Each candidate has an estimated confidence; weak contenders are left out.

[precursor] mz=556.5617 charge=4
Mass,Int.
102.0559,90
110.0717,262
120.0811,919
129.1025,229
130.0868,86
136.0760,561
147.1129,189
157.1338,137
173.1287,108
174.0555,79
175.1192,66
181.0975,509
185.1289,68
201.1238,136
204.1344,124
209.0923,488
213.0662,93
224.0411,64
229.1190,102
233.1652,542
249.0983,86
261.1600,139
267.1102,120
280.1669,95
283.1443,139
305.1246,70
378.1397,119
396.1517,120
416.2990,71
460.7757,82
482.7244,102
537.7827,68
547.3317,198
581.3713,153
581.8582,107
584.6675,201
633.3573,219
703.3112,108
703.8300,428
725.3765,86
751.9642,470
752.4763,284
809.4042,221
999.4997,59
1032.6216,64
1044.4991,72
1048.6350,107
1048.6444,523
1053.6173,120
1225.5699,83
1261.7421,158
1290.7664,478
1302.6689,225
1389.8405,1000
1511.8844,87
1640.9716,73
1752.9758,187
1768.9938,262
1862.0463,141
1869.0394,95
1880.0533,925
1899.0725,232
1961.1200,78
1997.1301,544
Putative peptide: EPVEEHIVELPHRIELRK
Estimated confidence: 99%
Alternatives: nothing close
Mods: none
Formula: C99H163N29O29
Monoisotopic mass: 2222.2172 Da
Precursor mass error: +0.2 ppm
Matched intensity: 45%
Organism: Bacillus subtilis
Neutral mass: 2222.218 Da
Residues the ladder does not order: E1-P2, P11-E15, L16-R17
Annotated peaks: a1 = 102.0559, H immonium = 110.0717, y1-H2O = 129.1025, y1-NH3 = 130.0868, y1 = 147.1129, int(VE-CO) = 201.1238, b2-H2O = 209.0923, int(VE) = 229.1190, int(EH-H2O) = 249.0983, int(EH) = 267.1102, int(EEH-H2O) = 378.1397, int(EEH) = 396.1517, y3 = 416.2990, y13 3+ = 547.3317, y9 2+ = 581.3713, y15 3+ = 633.3573, b6-H2O = 703.3112, y12 2+ = 751.9642, b9-H2O = 1044.4991, y8 = 1048.6350, y10 = 1290.7664, y11 = 1389.8405, y15-H2O = 1880.0533, y16 = 1997.1301

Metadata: Material from Bacillus subtilis subsp. subtilis str. 168 was analysed. Sample details: strain: 168. Protease used: trypsin. Spectra from Q Exactive.